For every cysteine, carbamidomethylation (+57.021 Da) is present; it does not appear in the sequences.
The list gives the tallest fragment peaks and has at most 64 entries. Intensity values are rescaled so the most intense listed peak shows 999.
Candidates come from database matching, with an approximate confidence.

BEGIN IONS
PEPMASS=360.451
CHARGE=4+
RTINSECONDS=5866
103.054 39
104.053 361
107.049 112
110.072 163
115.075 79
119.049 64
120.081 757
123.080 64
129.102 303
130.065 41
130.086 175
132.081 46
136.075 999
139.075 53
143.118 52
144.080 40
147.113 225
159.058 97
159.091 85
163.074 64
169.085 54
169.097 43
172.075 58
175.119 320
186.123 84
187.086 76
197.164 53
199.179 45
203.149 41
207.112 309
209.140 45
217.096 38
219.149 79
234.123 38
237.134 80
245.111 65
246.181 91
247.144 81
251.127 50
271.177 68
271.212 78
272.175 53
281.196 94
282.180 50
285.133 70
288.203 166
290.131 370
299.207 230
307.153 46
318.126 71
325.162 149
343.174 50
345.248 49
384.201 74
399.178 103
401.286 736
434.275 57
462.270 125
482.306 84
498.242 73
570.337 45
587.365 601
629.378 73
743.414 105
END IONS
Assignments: [(110.072, "immonium H"), (120.081, "immonium F"), (129.102, "y(1)-H2O+"), (130.086, "y(1)-NH3+"), (136.075, "immonium Y"), (147.113, "y(1)+"), (169.097, "b(2)-NH3+"), (186.123, "b(2)+"), (246.181, "y(2)+"), (271.212, "a(3)+"), (281.196, "b(3)-H2O+"), (282.180, "b(3)-NH3+"), (299.207, "b(3)+"), (345.248, "y(3)+"), (384.201, "internal FHV"), (399.178, "internal NFH"), (434.275, "a(4)+"), (462.270, "b(4)+"), (482.306, "y(4)+"), (498.242, "internal NFHV"), (629.378, "y(5)+"), (743.414, "y(6)+")]
Assignment: KGIYSFNFHVVK
Conf.: 99%
Chemical formula: C70H103N17O16; Share of listed intensity explained: 44%; Cleavages seen: 9 of 11; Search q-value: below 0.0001; From protein: Cerebellin-1 (Cbln1, Q9R171); Location: 109-120; Species: Mus musculus; Measured neutral mass: 1437.775 Da; Order not shown by the fragments: K1-G2, S5-F6

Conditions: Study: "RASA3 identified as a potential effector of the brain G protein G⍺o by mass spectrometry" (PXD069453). The sample derives from Mus musculus. Sample details: material: whole brain lysate immunoprecipitate; treatment: anti-Gαo IP, GTPγS; dose: 100 µM nucleotide; extract: gel plug in-gel tryptic digest. Enzyme: trypsin. MS used: Q Exactive Plus.